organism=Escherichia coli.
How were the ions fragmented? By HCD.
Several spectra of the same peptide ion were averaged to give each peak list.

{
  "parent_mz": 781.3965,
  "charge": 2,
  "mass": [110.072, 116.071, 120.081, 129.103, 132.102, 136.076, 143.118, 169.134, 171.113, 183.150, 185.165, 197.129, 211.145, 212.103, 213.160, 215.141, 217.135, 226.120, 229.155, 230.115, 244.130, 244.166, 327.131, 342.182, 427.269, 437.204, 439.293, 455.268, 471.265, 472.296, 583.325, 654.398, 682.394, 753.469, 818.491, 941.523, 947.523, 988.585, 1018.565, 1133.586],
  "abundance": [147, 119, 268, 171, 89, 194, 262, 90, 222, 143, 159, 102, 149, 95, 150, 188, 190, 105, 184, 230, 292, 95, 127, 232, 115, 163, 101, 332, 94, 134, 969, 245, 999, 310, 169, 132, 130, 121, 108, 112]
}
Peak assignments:
132.102 y1 +L
818.491 y8
947.523 y9 +E
1018.565 y10 +A
1133.586 y11 +D
171.113 b2 +GL
143.118 a2
120.081 imm(F)
First choice: GLEEDAEGLRAFAAL
Est. probability: 0.90
Mods: none
Calculated monoisotopic mass: 1560.7784 Da
Matched intensity: 17%